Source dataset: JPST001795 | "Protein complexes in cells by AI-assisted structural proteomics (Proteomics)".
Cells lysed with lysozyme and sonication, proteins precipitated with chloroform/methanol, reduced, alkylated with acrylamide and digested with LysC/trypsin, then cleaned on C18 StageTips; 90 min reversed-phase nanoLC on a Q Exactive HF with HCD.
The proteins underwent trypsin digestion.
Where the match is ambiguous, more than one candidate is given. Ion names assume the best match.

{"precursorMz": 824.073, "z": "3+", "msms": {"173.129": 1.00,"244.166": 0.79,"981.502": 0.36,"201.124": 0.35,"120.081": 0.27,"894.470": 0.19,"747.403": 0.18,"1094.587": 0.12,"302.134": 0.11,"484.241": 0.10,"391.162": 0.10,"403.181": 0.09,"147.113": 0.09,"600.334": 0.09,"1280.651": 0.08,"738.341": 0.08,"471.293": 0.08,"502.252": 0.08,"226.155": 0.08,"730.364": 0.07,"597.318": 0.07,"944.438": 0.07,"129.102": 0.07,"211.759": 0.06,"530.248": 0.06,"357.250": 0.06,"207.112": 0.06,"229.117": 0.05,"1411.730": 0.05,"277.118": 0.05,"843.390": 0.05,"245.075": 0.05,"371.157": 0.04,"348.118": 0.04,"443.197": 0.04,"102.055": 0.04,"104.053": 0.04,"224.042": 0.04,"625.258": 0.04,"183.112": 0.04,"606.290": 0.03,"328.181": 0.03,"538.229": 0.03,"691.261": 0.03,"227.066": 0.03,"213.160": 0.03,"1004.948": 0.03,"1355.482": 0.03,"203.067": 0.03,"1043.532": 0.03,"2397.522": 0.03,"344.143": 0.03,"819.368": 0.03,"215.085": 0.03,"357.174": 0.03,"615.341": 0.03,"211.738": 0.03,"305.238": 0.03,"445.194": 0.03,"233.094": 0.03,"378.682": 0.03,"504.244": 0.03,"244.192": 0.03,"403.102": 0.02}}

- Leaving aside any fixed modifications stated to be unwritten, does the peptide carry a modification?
  Negative.

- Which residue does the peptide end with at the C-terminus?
  K, lysine.

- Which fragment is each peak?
  173.129 -> a2, 244.166 -> y2, 981.502 -> y8, 201.124 -> b2, 120.081 -> Imm-F, 894.470 -> y7, 747.403 -> y6, 1094.587 -> y9, 302.134 -> internal SDV, 484.241 -> b5-H2O, 391.162 -> internal FEN, 403.181 -> b4, 147.113 -> y1, 600.334 -> y5, 1280.651 -> y11, 471.293 -> y4, 502.252 -> b5, 226.155 -> y2-H2O, 730.364 -> b7, 597.318 -> b6-H2O, 944.438 -> b9-H2O, 129.102 -> y1-H2O, 357.250 -> y3, 229.117 -> internal LD, 277.118 -> internal FE, 843.390 -> b8-H2O, 245.075 -> internal ED, 102.055 -> Imm-E, 104.053 -> Imm-M, 183.112 -> b2-H2O, 538.229 -> internal FFEN, 227.066 -> internal ED-H2O, 213.160 -> internal VL, 203.067 -> internal SD, 344.143 -> internal VED, 215.085 -> internal MT-H2O, 357.174 -> internal ENI, 615.341 -> b6, 445.194 -> internal TVED, 233.094 -> internal MT, 504.244 -> internal FENI

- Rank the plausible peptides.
  SISDVLDMTVEDALSFFENIPK
Reliability: 99%

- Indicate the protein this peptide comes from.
  UvrABC system protein A (uvrA, O34863), residues 782 to 803.

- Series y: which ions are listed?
  y1, y2, y3, y4, y5, y6, y7, y8, y9 and y11.

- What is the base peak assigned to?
  m/z 173.129: a2, the first 2 residues (SI), charge 1+, minus CO.

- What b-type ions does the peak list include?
  b2, b4, b5, b6 and b7.